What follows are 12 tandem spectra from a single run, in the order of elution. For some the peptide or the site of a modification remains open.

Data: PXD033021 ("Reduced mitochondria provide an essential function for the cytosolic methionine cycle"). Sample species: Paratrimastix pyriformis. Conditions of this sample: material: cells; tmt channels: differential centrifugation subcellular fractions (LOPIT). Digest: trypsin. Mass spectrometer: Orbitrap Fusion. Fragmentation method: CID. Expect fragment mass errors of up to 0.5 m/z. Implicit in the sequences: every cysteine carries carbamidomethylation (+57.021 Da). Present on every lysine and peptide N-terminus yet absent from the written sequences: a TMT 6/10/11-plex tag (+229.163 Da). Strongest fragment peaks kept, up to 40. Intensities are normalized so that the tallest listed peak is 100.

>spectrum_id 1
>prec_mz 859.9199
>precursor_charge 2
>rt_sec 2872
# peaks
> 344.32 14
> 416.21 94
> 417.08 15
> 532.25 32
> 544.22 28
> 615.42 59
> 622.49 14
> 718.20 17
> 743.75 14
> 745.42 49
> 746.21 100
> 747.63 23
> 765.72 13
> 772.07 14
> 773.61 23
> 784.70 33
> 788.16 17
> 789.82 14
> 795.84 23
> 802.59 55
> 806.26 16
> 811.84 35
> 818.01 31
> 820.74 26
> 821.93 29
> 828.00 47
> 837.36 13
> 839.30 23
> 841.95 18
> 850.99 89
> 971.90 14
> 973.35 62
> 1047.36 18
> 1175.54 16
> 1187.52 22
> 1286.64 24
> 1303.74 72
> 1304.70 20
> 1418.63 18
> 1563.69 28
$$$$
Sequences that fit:
1. ADQAMPQSQ[Deamidated]TQQR 60%
2. ADQAMPQ[Deamidated]SQTQQR 35%
Too few site-determining ions to place the modification firmly.
Peak annotations (top candidate):
- y4, 532.25
- y8, 973.35
- y10, 1175.54
- y11, 1303.74
- y12, 1418.63
- b2, 416.21
- b3, 544.22
- b4, 615.42
- b5, 746.21
- b9, 1187.52
- y11-NH3, 1286.64
- a5, 718.20
- p-H2O^2+, 850.99
- b2 13C, 417.08
- y11 13C, 1304.70

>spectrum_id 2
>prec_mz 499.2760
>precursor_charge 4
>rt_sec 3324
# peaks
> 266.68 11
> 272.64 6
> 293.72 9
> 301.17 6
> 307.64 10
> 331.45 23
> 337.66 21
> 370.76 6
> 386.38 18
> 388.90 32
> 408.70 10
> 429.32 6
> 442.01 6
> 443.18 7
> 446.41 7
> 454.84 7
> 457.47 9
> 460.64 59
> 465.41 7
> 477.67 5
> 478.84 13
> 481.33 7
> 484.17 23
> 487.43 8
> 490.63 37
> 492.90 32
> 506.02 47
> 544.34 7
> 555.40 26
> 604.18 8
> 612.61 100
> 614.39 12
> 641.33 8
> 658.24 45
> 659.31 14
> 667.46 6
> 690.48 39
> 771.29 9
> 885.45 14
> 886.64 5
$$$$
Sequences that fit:
1. GAADGGLNVPHN[Deamidated]EKR 98%
Peak annotations:
- y2^2+, 266.68
- y3^2+, 331.45
- y4^2+, 388.90
- y5^2+, 457.47
- y6^2+, 506.02
- y7^2+, 555.40
- y7^3+, 370.76
- y8^2+, 612.61
- y8^3+, 408.70
- y9^3+, 446.41
- y10^3+, 465.41
- b3, 429.32
- b4, 544.34
- b6, 658.24
- b7, 771.29
- b7^2+, 386.38
- b8, 885.45
- b8^2+, 443.18
- b9^2+, 492.90
- b12^2+, 667.46
- b6 13C, 659.31
- b8 13C, 886.64

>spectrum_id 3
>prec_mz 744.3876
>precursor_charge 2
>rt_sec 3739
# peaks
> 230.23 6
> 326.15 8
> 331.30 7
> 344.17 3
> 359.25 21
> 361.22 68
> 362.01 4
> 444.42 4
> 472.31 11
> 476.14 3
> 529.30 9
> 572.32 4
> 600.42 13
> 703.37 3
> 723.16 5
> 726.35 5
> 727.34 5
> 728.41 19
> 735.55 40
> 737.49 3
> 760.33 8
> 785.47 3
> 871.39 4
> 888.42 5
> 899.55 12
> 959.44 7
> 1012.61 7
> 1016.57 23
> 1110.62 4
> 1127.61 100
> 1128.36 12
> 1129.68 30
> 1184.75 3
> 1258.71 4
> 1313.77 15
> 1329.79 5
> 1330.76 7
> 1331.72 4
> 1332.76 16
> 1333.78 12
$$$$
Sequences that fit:
1. ELGAQGNLDGER 99%
Peak annotations:
- y3, 361.22
- y4, 476.14
- y6, 703.37
- y7, 760.33
- y8, 888.42
- y9, 959.44
- y10, 1016.57
- y11, 1129.68
- b1, 359.25
- b2, 472.31
- b3, 529.30
- b4, 600.42
- b5, 728.41
- b6, 785.47
- b7, 899.55
- b8, 1012.61
- b9, 1127.61
- b10, 1184.75
- b11, 1313.77
- y3-NH3, 344.17
- y8-NH3, 871.39
- b9-NH3, 1110.62
- a1, 331.30
- a2, 444.42
- p-H2O^2+, 735.55

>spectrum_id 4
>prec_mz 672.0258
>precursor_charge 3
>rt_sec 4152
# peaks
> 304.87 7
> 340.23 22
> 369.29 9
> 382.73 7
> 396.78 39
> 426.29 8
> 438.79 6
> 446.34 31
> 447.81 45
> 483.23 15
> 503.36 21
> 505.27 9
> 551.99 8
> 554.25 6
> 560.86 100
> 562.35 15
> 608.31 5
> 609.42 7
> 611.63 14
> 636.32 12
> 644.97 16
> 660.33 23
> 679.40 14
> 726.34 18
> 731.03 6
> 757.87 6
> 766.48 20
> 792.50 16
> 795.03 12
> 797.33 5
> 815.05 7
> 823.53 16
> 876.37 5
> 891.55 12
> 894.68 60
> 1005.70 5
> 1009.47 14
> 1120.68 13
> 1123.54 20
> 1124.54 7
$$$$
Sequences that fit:
1. HVAAALVNDPAN[Deamidated]GAGGPPR 98%
Peak annotations:
- y3, 369.29
- y4, 426.29
- y5, 483.23
- y6, 554.25
- y8, 726.34
- y9, 797.33
- y10^2+, 447.81
- y11, 1009.47
- y11^2+, 505.27
- y12, 1123.54
- y12^2+, 562.35
- y13^2+, 611.63
- b4, 608.31
- b4^2+, 304.87
- b5, 679.40
- b5^2+, 340.23
- b6, 792.50
- b6^2+, 396.78
- b7, 891.55
- b7^2+, 446.34
- b8, 1005.70
- b8^2+, 503.36
- b9, 1120.68
- b9^2+, 560.86
- b10^2+, 609.42
- b11^2+, 644.97
- b15^2+, 795.03
- b16^2+, 823.53
- y10-H2O^2+, 438.79
- b9-H2O^2+, 551.99
- b11-NH3^2+ or b11-H2O^2+, 636.32
- y12 13C, 1124.54

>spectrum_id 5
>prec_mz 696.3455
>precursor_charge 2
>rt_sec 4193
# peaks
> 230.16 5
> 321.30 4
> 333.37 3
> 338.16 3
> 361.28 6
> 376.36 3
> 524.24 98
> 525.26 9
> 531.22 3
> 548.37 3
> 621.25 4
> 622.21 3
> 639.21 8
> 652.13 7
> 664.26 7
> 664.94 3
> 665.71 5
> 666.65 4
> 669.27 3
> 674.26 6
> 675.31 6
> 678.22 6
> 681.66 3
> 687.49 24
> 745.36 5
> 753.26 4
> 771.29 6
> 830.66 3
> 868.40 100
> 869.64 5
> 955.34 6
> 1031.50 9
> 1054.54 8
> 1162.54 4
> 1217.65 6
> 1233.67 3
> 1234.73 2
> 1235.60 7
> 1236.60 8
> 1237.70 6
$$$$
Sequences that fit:
1. MYQTN[Deamidated]SVYR 60%
Peak annotations:
- y2, 338.16
- y5, 639.21
- y7, 868.40
- y8, 1031.50
- b1, 361.28
- b3, 652.13
- b4, 753.26
- b6, 955.34
- b7, 1054.54
- b8, 1217.65
- y5-H2O, 621.25
- a1, 333.37
- y4 or b2, 524.24
- p-H2O^2+, 687.49

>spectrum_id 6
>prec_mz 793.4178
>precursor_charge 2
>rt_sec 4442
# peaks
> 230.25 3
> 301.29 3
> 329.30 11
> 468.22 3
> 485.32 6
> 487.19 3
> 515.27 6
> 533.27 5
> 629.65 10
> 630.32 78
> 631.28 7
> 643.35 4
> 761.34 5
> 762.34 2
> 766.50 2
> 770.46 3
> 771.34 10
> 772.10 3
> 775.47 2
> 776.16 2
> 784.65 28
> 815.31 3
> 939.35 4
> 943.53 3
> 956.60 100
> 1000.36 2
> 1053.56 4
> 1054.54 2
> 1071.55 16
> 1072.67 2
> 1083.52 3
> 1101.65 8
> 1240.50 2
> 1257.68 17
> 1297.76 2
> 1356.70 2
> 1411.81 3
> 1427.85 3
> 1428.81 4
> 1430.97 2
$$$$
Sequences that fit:
1. VWN[Deamidated]GQQGTPVNR 99%
Peak annotations:
- y4, 485.32
- y6, 643.35
- y7, 771.34
- y9, 956.60
- y10, 1071.55
- y11, 1257.68
- y11^2+, 629.65
- b1, 329.30
- b2, 515.27
- b3, 630.32
- b5, 815.31
- b6, 943.53
- b7, 1000.36
- b8, 1101.65
- b10, 1297.76
- b11, 1411.81
- y4-NH3, 468.22
- y9-NH3, 939.35
- y10-H2O, 1053.56
- y11-NH3, 1240.50
- b8-H2O, 1083.52
- a1, 301.29
- a2, 487.19
- p-H2O^2+, 784.65
- b3 13C, 631.28
- y10 13C, 1072.67

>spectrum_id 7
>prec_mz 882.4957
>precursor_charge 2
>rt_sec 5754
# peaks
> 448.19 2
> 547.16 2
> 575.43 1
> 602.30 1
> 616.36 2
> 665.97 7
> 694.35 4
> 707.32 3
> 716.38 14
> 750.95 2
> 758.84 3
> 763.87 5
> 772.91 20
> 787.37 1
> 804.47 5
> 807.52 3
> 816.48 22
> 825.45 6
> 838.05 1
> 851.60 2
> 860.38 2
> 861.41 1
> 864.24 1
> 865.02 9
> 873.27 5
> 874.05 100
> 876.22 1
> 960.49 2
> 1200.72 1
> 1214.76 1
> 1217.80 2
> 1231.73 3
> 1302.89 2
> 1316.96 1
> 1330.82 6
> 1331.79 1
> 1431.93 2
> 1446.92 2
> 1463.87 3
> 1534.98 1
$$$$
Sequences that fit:
1. AFVTRPSSGVVTLSN 99%
Peak annotations:
- y14, 1463.87
- b2, 448.19
- b3, 547.16
- b5, 804.47
- b10, 1231.73
- b11, 1330.82
- b11^2+, 665.97
- b12^2+, 716.38
- b13^2+, 772.91
- b14^2+, 816.48
- b11 13C, 1331.79

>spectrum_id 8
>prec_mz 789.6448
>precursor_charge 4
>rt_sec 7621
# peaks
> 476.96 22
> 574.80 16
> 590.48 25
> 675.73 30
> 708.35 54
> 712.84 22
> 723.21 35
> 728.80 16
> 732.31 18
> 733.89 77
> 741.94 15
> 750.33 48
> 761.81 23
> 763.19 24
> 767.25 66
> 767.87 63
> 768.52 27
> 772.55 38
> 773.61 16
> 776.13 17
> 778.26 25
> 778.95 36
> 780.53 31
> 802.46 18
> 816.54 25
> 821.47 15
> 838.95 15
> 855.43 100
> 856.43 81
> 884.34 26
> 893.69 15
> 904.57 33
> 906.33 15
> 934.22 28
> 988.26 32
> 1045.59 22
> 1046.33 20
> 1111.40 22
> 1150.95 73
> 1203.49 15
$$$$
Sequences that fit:
1. DTYVFPLDSTDQVRPEQIACGMVQR via the M+1 peak 90%
Peak annotations:
- y6, 750.33
- y7, 821.47
- y12^2+, 723.21
- y13^2+, 772.55
- y17^2+, 988.26
- y18^2+, 1045.59
- y20^2+, 1150.95
- y21^3+, 816.54
- b4, 708.35
- b5, 855.43
- b14^2+, 934.22
- b17^2+, 1111.40
- b19^2+, 1203.49
- y6-H2O, 732.31

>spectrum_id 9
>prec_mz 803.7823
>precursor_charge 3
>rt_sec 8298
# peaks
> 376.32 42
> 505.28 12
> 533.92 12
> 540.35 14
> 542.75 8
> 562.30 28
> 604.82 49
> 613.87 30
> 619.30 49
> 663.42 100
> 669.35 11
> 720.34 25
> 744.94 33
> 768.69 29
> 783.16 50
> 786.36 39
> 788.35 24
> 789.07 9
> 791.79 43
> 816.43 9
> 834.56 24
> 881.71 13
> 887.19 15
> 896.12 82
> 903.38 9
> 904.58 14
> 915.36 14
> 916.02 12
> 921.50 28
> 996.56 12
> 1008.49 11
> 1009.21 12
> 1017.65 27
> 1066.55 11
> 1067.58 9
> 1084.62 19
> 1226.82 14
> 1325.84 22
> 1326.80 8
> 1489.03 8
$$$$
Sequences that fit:
1. LNVLVLDTEVYSNTGGQ[Deamidated]K 99%
Peak annotations:
- y1, 376.32
- y2, 505.28
- y3, 562.30
- y4, 619.30
- y5, 720.34
- y6, 834.56
- y7, 921.50
- y8, 1084.62
- y8^2+, 542.75
- b4, 669.35
- b5, 768.69
- b6, 881.71
- b7, 996.56
- b9, 1226.82
- b9^2+, 613.87
- b10, 1325.84
- b10^2+, 663.42
- b11, 1489.03
- b11^2+, 744.94
- b12^2+, 788.35
- b14^2+, 896.12
- b17^2+, 1017.65
- y6-H2O, 816.43
- y7-H2O, 903.38
- y7-NH3, 904.58
- y8-H2O, 1066.55
- b9-H2O^2+, 604.82
- b14-H2O^2+, 887.19
- b17-H2O^2+, 1008.49
- y8-H2O 13C, 1067.58
- b10 13C, 1326.80

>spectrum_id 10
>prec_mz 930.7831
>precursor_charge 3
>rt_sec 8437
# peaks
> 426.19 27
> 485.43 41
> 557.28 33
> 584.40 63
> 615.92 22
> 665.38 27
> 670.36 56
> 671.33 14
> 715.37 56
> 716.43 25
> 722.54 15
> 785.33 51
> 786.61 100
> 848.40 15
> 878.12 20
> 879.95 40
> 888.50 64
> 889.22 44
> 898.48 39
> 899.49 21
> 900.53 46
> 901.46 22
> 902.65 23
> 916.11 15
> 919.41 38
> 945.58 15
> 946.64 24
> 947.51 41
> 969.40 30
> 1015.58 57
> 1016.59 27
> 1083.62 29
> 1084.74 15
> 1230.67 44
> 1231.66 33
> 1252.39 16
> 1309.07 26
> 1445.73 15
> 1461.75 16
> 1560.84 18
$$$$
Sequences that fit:
1. AALVMANN[Deamidated]GNCDVFNALDLMHNR 90%
2. AALVMAN[Deamidated]NGNCDVFNALDLMHNR 10%
Too few site-determining ions to place the modification firmly.
Peak annotations (top candidate):
- y3, 426.19
- y4, 557.28
- y5, 670.36
- y6, 785.33
- y7, 898.48
- y8, 969.40
- y9, 1083.62
- y10, 1230.67
- y10^2+, 615.92
- y11^2+, 665.38
- y15^2+, 888.50
- b3, 485.43
- b4, 584.40
- b5, 715.37
- b6, 786.61
- b7, 900.53
- b8, 1015.58
- b12, 1461.75
- b13, 1560.84
- b22^2+, 1309.07
- b12-H2O^2+, 722.54
- b15-H2O^2+, 902.65
- y5 13C, 671.33
- b5 13C, 716.43
- y7 13C, 899.49
- b7 13C, 901.46
- b8 13C, 1016.59
- y9 13C, 1084.74
- y10 13C, 1231.66

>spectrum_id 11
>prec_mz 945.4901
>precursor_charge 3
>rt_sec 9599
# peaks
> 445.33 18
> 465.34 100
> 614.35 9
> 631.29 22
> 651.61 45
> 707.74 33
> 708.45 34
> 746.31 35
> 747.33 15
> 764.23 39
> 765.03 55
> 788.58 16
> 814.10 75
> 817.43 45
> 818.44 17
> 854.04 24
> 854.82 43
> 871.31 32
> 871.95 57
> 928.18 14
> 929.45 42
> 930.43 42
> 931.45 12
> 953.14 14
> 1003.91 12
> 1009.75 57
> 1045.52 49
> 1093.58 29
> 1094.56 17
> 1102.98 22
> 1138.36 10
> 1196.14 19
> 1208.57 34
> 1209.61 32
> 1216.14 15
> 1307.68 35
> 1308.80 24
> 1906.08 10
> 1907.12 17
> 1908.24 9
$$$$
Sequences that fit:
1. IRDEADPAFGLLVDYLADADNGVR 99%
Peak annotations:
- y4, 445.33
- y6, 631.29
- y7, 746.31
- y8, 817.43
- y9, 930.43
- y10, 1093.58
- y11, 1208.57
- y12, 1307.68
- y18, 1906.08
- b3, 614.35
- b6, 929.45
- b6^2+, 465.34
- b10^2+, 651.61
- b11^2+, 707.74
- b12^2+, 764.23
- b13^2+, 814.10
- b14^2+, 871.95
- b15^2+, 953.14
- b16^2+, 1009.75
- b17^2+, 1045.52
- b19^2+, 1138.36
- b18^2+ or y21-NH3^2+, 1102.98
- y7 13C, 747.33
- y8 13C, 818.44
- y9 13C, 931.45
- y10 13C, 1094.56
- y11 13C, 1209.61
- y12 13C, 1308.80

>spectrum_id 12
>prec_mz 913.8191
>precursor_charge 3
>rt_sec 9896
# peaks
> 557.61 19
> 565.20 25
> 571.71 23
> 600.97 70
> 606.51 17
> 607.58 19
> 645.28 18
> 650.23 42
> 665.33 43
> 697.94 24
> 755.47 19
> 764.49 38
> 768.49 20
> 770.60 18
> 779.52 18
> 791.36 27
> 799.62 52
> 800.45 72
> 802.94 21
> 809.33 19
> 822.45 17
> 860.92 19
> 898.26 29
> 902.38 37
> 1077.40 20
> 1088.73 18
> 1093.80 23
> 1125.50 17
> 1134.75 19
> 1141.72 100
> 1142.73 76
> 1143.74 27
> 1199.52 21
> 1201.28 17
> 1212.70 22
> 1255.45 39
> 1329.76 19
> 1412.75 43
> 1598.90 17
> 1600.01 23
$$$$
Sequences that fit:
1. SLELMDGPGAVDLAPVCQALGAIGR 60%
Peak annotations:
- y11, 1141.72
- y12, 1212.70
- y15^2+, 770.60
- b10^2+, 600.97
- b13^2+, 764.49
- b14, 1598.90
- b14^2+, 799.62
- b16^2+, 898.26
- b19^2+, 1077.40
- y8-NH3, 768.49
- b13-H2O^2+, 755.47
- y11 13C, 1142.73